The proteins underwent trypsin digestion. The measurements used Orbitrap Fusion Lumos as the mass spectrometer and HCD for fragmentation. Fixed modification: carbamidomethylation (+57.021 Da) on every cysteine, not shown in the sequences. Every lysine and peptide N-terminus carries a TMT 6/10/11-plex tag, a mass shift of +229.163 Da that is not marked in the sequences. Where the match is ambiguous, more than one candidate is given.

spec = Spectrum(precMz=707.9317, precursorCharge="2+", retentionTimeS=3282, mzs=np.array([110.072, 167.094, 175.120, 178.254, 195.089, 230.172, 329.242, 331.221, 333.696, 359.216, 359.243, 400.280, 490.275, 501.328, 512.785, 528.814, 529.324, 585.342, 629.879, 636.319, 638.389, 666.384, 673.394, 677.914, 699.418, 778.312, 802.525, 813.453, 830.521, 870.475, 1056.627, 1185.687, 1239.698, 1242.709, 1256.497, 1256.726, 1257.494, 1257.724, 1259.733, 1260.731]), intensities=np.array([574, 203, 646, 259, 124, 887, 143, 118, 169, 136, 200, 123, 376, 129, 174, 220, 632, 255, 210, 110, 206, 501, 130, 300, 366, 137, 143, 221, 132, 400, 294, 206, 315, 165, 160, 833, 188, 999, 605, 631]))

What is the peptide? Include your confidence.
{"ENKPELAR": "95%"}

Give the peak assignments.
175.120 y(1) | 230.172 intact tag | 331.221 a(1) | 359.216 b(1) | 359.243 y(3) | 528.814 b(5)++ | 585.342 y(5) | 699.418 precursor-NH3++ | 802.525 a(3) | 830.521 b(3) | 1056.627 b(5)